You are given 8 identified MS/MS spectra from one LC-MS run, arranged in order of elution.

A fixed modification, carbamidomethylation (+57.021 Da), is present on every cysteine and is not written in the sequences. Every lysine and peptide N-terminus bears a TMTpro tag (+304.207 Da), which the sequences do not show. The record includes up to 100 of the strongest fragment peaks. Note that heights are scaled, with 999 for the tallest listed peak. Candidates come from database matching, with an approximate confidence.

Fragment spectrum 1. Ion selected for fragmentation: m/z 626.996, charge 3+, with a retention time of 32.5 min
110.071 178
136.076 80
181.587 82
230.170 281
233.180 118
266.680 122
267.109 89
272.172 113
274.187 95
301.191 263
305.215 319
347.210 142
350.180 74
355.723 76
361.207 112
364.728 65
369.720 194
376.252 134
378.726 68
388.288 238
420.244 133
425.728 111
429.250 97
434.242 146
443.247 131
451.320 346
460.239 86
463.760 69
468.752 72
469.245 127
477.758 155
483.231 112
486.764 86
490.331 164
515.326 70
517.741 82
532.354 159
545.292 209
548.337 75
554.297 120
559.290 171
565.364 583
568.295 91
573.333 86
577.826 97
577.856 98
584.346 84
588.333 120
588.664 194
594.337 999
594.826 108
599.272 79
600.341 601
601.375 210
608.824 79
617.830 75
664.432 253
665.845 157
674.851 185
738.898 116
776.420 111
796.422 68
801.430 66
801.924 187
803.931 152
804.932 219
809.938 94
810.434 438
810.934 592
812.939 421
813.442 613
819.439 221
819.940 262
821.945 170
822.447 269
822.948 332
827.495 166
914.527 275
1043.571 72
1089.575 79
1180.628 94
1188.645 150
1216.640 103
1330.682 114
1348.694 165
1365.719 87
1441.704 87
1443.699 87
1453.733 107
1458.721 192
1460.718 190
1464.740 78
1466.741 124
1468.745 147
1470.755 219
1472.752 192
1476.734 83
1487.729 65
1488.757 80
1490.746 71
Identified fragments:
451.32: y(1)
565.36: y(2)
664.43: y(3)
827.50: y(4)
914.53: y(5)
1043.57: y(6)
1180.63: y(7)
376.25: b(1)
532.35: b(2)
266.68: b(2)^2
350.18: b(3)^2
483.23: b(5)^2
548.34: y(2)-NH3
515.33: b(2)-NH3
601.38: b(3)-H3PO4
301.19: b(3)-H3PO4^2
369.72: b(4)-H3PO4^2
434.24: b(5)-H3PO4^2
477.76: b(6)-H3PO4^2
517.74: b(6)-H2O^2
559.29: b(7)-H3PO4^2
599.27: b(7)-H2O^2
1216.64: b(8)-H3PO4
608.82: b(8)-H3PO4^2
1330.68: b(9)-H3PO4
665.85: b(9)-H3PO4^2
594.34: parent-H3PO4^3
110.07: immonium H
136.08: immonium Y
305.22: intact tag
Proposed sequence: ARS(+79.97)HESYVNK
Certainty: very high, 99%
Chemical formula: C66[13C]14H130N19[15N]4O26P; Intensity explained: 34%; Backbone bonds with an ion: 9 of 9; Measured neutral mass: 1877.966 Da; Order not fixed by the main ion series: none

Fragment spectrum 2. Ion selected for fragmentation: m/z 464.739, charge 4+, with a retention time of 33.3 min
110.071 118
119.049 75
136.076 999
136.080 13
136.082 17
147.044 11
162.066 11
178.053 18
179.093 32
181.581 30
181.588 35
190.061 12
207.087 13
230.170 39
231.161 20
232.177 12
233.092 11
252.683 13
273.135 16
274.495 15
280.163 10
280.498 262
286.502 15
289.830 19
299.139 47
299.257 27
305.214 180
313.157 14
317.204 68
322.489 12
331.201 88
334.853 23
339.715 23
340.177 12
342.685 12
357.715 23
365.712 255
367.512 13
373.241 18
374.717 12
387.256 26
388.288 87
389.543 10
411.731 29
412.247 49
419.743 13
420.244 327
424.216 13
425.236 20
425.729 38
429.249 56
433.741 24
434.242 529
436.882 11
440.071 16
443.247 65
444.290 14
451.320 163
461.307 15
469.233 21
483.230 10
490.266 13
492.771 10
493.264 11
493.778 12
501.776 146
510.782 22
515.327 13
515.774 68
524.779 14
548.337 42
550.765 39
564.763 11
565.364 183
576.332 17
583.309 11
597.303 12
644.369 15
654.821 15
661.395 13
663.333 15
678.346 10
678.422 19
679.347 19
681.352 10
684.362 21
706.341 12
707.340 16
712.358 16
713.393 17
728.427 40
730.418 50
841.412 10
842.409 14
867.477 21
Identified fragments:
451.32: y(1)
565.36: y(2)
728.43: y(3)
231.16: b(1)^2
661.40: b(3)
331.20: b(3)^2
483.23: b(5)^2
322.49: b(5)^3
564.76: b(6)^2
548.34: y(2)-NH3
515.33: b(2)-NH3
644.37: b(3)-NH3
730.42: b(4)-H3PO4
365.71: b(4)-H3PO4^2
867.48: b(5)-H3PO4
434.24: b(5)-H3PO4^2
515.77: b(6)-H3PO4^2
597.30: b(7)-H3PO4^2
110.07: immonium H
136.08: immonium Y
305.21: intact tag
Proposed sequence: RAES(+79.97)HYYNK
Certainty: very high, 99%
Chemical formula: C67[13C]14H125N18[15N]4O25P; Intensity explained: 55%; Backbone bonds with an ion: 6 of 8; Measured neutral mass: 1854.927 Da; Order not fixed by the main ion series: A2-E3, S4-H5

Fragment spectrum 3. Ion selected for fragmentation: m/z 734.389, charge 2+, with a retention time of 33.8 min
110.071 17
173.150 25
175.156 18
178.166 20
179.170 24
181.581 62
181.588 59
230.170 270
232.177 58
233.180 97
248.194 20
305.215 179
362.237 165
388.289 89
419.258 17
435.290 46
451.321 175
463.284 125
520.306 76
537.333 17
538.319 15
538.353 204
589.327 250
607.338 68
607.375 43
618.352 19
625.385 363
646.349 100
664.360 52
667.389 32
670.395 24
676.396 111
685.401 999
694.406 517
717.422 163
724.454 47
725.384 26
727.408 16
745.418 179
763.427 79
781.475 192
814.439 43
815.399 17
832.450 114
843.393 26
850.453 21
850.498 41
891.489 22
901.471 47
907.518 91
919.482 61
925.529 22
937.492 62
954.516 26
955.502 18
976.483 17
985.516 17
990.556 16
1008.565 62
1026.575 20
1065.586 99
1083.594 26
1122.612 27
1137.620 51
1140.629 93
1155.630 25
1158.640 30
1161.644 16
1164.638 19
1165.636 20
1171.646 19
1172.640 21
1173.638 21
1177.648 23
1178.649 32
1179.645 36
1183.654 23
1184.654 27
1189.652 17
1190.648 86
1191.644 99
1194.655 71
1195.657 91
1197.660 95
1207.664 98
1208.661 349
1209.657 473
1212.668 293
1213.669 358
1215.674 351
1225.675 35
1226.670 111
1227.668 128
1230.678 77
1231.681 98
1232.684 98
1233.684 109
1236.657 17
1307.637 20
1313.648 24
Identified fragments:
451.32: y(1)
538.35: y(2)
625.39: y(3)
724.45: y(4)
781.48: y(5)
362.24: b(1)
463.28: b(2)
520.31: b(3)
843.39: b(6)
607.38: y(3)-H2O
850.50: y(6)-H3PO4
907.52: y(7)-H3PO4
1008.57: y(8)-H3PO4
589.33: b(4)-H3PO4
646.35: b(5)-H3PO4
745.42: b(6)-H3PO4
832.45: b(7)-H3PO4
919.48: b(8)-H3PO4
435.29: a(2)
815.40: a(6)
685.40: parent-H3PO4^2
725.38: parent-H2O^2
305.22: intact tag
Proposed sequence: GTGS(+79.97)GVSSK
Certainty: very high, 99%
Chemical formula: C46[13C]14H105N12[15N]4O23P; Intensity explained: 38%; Backbone bonds with an ion: 8 of 8; Measured neutral mass: 1466.763 Da; Order not fixed by the main ion series: none

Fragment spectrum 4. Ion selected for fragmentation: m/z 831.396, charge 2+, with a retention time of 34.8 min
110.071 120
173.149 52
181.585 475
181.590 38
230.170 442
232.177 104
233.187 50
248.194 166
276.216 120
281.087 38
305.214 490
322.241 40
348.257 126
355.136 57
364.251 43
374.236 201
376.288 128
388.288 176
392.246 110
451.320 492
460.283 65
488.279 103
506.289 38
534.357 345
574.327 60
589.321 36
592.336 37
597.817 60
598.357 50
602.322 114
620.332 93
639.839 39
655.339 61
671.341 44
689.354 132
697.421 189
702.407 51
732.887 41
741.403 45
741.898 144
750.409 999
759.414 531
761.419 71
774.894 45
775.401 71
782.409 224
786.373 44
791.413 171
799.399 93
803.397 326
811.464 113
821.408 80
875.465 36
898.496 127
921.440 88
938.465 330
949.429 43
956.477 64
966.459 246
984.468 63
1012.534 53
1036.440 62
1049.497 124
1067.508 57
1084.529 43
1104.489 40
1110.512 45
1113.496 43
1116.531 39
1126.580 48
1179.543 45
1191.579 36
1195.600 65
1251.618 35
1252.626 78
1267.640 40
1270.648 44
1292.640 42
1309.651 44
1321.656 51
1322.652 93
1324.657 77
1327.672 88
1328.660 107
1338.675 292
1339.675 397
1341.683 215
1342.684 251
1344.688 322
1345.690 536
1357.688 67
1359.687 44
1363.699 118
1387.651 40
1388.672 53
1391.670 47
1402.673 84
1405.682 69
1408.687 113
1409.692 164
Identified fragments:
451.32: y(1)
598.36: y(2)
761.42: y(3)
875.47: y(4)
392.25: b(1)
506.29: b(2)
620.33: b(3)
534.36: y(2)-CH4SO
697.42: y(3)-CH4SO
811.46: y(4)-CH4SO
488.28: b(2)-H2O
602.32: b(3)-H2O
689.35: b(4)-H3PO4
803.40: b(5)-H3PO4
966.46: b(6)-H3PO4
1113.50: b(7)-H3PO4
364.25: a(1)
592.34: a(3)
782.41: parent-H3PO4^2
799.40: parent-CH4SO^2
305.21: intact tag
Proposed sequence: SNNS(+79.97)NYM(+15.99)K
Certainty: very high, 99%
Chemical formula: C54[13C]14H111N14[15N]4O25PS; Intensity explained: 26%; Backbone bonds with an ion: 7 of 7; Measured neutral mass: 1660.777 Da; Order not fixed by the main ion series: none

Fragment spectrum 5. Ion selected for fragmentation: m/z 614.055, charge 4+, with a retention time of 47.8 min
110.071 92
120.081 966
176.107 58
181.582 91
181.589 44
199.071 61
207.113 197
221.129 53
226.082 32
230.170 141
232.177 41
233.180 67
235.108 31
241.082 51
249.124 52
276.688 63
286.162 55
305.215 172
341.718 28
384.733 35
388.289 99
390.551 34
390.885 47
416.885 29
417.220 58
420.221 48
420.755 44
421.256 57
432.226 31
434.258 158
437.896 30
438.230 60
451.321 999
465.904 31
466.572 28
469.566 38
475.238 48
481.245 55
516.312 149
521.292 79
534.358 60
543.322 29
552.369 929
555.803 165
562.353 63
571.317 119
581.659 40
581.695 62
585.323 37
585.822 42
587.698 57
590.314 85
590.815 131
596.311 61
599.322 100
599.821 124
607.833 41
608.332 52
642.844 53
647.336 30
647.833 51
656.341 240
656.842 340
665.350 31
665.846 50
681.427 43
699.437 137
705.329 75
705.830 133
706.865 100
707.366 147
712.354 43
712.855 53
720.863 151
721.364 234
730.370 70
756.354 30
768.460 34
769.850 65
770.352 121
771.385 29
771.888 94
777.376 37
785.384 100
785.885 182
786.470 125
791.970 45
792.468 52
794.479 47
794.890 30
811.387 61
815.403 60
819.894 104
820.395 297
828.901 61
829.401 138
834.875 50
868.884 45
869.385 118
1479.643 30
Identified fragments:
451.32: y(1)
552.37: y(2)
276.69: y(2)^2
699.44: y(3)
786.47: y(4)
434.26: b(1)
571.32: b(2)
286.16: b(2)^2
420.76: b(4)^2
521.29: b(6)^2
705.33: b(9)^2
769.85: b(10)^2
534.36: y(2)-H2O
681.43: y(3)-H2O
768.46: y(4)-H2O
384.73: y(4)-H2O^2
555.80: b(7)-H3PO4^2
599.32: b(8)-H3PO4^2
656.34: b(9)-H3PO4^2
720.86: b(10)-H3PO4^2
785.38: b(11)-H3PO4^2
828.90: b(12)-H3PO4^2
868.88: b(12)-H2O^2
543.32: a(2)
207.11: internal SF-CO
221.13: internal FT-CO
235.11: internal SF
249.12: internal FT
110.07: immonium H
120.08: immonium F
305.22: intact tag
599.82: b(8)-H3PO4^2 M+1
656.84: b(9)-H3PO4^2 M+1
721.36: b(10)-H3PO4^2 M+1
770.35: b(10)^2 M+1
785.89: b(11)-H3PO4^2 M+1
Proposed sequence: EHIRSNS(+79.97)SNEESFTK
Certainty: high, 90%
Lower-ranked matches: EHIRSNSS(+79.97)NEESFTK [very low, 5%]
The site of the modification is ambiguous.
Chemical formula: C88[13C]14H164N25[15N]4O38P; Intensity explained: 61%; Backbone bonds with an ion: 10 of 14; Measured neutral mass: 2452.191 Da; Order not fixed by the main ion series: I3-R4, S5-N6, S7-N9

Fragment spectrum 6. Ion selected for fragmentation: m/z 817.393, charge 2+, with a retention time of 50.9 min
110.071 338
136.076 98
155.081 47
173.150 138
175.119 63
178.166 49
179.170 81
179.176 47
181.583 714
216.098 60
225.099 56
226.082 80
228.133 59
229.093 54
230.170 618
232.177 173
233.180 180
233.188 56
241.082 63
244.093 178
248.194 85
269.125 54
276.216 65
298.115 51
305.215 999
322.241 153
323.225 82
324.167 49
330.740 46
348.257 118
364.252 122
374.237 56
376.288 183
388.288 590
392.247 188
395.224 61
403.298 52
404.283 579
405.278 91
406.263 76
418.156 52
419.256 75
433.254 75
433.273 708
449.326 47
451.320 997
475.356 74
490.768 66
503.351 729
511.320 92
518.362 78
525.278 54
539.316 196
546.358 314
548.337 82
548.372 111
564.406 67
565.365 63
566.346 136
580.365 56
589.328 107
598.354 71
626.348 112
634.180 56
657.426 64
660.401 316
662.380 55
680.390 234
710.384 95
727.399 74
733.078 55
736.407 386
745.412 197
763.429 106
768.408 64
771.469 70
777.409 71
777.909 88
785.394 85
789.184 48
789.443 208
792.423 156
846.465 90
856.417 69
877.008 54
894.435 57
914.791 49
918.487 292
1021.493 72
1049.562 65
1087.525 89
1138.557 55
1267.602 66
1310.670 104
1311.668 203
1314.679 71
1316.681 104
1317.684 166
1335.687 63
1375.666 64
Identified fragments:
451.32: y(1)
566.35: y(2)
680.39: y(3)
392.25: b(1)
539.32: b(2)
626.35: b(3)
548.34: y(2)-H2O
662.38: y(3)-H2O
763.43: y(4)-H3PO4
856.42: b(5)-H3PO4
364.25: a(1)
511.32: a(2)
598.35: a(3)
768.41: parent-H3PO4^2
785.39: parent-CH4SO^2
305.22: intact tag
Proposed sequence: SFSM(+15.99)T(+79.97)NDK
Certainty: very high, 98%
Chemical formula: C54[13C]14H111N12[15N]4O25PS; Intensity explained: 23%; Backbone bonds with an ion: 6 of 7; Measured neutral mass: 1632.771 Da; Order not fixed by the main ion series: M4-T5

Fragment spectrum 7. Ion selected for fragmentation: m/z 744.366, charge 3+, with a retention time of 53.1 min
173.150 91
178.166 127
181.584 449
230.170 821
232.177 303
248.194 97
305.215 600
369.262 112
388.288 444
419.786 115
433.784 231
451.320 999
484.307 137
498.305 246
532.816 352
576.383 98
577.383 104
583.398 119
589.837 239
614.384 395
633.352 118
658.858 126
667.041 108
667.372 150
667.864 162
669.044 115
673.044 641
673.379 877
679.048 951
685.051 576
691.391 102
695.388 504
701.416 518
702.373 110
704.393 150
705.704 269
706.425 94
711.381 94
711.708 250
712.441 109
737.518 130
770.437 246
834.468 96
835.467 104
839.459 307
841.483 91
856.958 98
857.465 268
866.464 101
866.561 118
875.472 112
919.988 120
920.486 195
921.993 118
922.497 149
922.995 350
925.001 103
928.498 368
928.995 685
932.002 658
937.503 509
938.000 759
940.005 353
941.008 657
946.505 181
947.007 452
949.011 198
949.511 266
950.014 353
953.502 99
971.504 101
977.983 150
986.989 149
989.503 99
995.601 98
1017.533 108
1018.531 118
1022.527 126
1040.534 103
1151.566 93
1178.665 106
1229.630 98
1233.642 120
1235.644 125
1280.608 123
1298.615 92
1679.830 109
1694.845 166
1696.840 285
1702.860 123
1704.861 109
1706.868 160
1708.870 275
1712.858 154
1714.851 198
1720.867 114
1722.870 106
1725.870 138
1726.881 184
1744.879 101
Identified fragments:
451.32: y(1)
614.38: y(2)
701.42: y(3)
737.52: b(1)
369.26: b(1)^2
866.56: b(2)
433.78: b(2)^2
995.60: b(3)
498.31: b(3)^2
770.44: y(4)-H3PO4
857.47: y(5)-H3PO4
971.50: y(6)-H3PO4
532.82: b(4)-H3PO4^2
1178.67: b(5)-H3PO4
589.84: b(5)-H3PO4^2
633.35: b(6)-H3PO4^2
711.71: parent-H3PO4^3
305.22: intact tag
Proposed sequence: KEES(+79.97)NSS(+79.97)SYK
Certainty: high, 95%
Chemical formula: C71[13C]21H152N16[15N]6O36P2; Intensity explained: 21%; Backbone bonds with an ion: 6 of 9; Measured neutral mass: 2230.076 Da; Order not fixed by the main ion series: S4-S7

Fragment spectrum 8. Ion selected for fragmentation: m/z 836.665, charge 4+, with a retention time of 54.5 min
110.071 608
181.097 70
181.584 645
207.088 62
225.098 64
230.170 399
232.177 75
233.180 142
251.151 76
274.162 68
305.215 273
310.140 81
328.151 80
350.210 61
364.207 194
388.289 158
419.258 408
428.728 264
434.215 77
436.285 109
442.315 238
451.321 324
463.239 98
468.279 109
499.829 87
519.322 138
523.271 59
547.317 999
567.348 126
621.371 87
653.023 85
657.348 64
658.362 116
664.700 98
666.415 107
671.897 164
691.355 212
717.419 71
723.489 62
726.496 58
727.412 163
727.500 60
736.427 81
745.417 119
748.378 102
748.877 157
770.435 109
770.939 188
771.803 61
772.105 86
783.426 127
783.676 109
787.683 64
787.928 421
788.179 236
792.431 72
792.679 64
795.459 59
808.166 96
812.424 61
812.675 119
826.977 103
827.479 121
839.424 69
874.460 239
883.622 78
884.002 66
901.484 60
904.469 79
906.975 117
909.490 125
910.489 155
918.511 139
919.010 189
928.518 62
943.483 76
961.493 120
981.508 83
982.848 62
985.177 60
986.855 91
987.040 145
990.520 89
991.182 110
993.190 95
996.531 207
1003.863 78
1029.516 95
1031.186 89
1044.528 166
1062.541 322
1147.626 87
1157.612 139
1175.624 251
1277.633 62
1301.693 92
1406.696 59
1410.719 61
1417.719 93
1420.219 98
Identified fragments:
451.32: y(1)
883.62: y(2)
442.32: y(2)^2
499.83: y(3)^2
621.37: y(5)^2
671.90: y(6)^2
419.26: b(1)
547.32: b(2)
745.42: b(4)
874.46: b(5)
961.49: b(6)
1062.54: b(7)
1175.62: b(8)
770.44: y(8)-H3PO4^2
826.98: y(9)-H3PO4^2
884.00: y(10)-H3PO4^2
727.41: b(4)-H2O
943.48: b(6)-H2O
1044.53: b(7)-H2O
1157.61: b(8)-H2O
691.36: b(10)-H3PO4^2
748.38: b(11)-H3PO4^2
519.32: a(2)
717.42: a(4)
1147.63: a(8)
310.14: internal PTE-H2O
328.15: internal PTE
110.07: immonium H
305.22: intact tag
748.88: b(11)-H3PO4^2 M+1
770.94: y(8)-H3PO4^2 M+1
827.48: y(9)-H3PO4^2 M+1
Proposed sequence: NQPTESTLHS(+79.97)NLS(+79.97)QTNEDKK
Certainty: high, 95%
Lower-ranked matches: NQPTESTLHS(+79.97)NLSQT(+79.97)NEDKK [very low, 5%]
The site of the modification is ambiguous.
Chemical formula: C116[13C]21H228N32[15N]6O53P2; Intensity explained: 45%; Backbone bonds with an ion: 12 of 19; Measured neutral mass: 3342.631 Da; Order not fixed by the main ion series: P3-T4, H9-Q14, N16-E17

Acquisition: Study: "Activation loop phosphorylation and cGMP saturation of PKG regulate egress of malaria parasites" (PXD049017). The origin of the sample is Plasmodium falciparum 3D7. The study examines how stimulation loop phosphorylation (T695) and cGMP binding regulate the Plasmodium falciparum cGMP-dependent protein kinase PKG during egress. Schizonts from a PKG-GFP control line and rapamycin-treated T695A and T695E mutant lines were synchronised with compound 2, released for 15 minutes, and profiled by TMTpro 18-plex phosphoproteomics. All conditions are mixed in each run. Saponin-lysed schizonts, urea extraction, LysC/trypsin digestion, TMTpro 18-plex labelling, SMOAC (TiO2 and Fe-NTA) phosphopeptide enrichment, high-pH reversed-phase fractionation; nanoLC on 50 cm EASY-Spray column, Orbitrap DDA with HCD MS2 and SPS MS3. Sample details: strain: 3D7; material: schizonts; treatment: compound 2 for 2 h then washout for 15 min; extract: phosphopeptides (SMOAC TiO2 and Fe-NTA), high pH reversed-phase fraction; tmt mix: PKG-GFP control, pkg T695A and pkg T695E lines (rapamycin treated), 3 biological x 2 technical replicates; fraction: 4. Peptides were produced with trypsin as the protease. These are HCD spectra acquired on Orbitrap Eclipse.